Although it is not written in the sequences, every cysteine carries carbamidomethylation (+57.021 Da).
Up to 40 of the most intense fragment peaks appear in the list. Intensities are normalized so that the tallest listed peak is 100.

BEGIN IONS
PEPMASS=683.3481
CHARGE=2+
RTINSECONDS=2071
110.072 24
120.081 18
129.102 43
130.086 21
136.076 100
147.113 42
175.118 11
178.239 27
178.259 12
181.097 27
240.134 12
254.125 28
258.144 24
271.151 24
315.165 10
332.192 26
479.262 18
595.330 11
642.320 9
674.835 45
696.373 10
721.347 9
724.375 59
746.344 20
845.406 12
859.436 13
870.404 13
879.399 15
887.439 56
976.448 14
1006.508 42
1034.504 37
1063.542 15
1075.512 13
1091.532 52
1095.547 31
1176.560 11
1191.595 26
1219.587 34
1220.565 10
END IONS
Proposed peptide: NRPLNEYFGQK
Match confidence: very high, 99%
Molecular formula: C61H92N18O18
Precursor mass error: -1.5 ppm
Intensity explained: 75%
Fragment matches: 120.081 is immonium F | 129.102 is y1-H2O | 130.086 is y1-NH3 | 136.076 is immonium Y | 147.113 is y1 | 254.125 is b2-NH3 | 258.144 is y2-NH3 | 271.151 is b2 | 315.165 is y3-NH3 | 332.192 is y3 | 479.262 is y4 | 595.330 is b5 | 642.320 is y5 | 674.835 is parent-NH3 2+ | 724.375 is b6 | 870.404 is b7-NH3 | 887.439 is b7 | 1006.508 is a8 | 1034.504 is b8 | 1091.532 is b9 | 1095.547 is y9 | 1191.595 is a10 | 1219.587 is b10

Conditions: This one is from Moorella thermoacetica ATCC 39073. The sample: strain: ATCC 39073. Digestion enzyme: trypsin. Acquisition details: instrument Orbitrap Fusion Lumos, fragmentation HCD.